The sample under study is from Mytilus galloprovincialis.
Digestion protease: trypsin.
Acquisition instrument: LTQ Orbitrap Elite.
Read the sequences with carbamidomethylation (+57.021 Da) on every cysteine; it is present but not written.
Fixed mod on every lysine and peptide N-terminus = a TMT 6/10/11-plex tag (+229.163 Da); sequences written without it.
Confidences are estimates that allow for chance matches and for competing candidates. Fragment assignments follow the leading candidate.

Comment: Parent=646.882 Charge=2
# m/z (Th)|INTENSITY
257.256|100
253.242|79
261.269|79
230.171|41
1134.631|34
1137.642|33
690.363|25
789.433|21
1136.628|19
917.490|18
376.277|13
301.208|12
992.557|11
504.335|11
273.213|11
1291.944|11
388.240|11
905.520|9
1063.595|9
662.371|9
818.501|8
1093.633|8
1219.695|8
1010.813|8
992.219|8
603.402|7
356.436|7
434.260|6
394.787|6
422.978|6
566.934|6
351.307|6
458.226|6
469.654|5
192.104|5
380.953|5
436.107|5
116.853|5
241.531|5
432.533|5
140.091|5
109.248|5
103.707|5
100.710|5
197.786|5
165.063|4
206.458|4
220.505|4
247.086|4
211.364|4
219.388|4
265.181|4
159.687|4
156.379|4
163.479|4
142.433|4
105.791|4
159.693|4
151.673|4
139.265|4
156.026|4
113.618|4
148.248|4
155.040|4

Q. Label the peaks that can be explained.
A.
cleaved tag: 230.171
b5+: 690.363
b6+: 789.433
b7+: 917.490
y1+: 376.277
b1+: 301.208
y7+: 992.557
y2+: 504.335
a1+: 273.213
b2+: 388.240
y6+: 905.520
a5+: 662.371
y5+: 818.501
y3+: 603.402

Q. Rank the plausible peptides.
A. ASSSQVQK
Confidence in the match: 98%

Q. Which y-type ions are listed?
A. y1, y2, y3, y5, y6 and y7.

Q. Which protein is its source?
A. 2-hydroxyacyl-CoA lyase 2 (MGAL_10B059971, A0A8B6GU83), residues 132 to 139.

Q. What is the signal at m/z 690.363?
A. The ion at m/z 690.363 is b5+, corresponding to the first 5 residues (ASSSQ), charge 1+.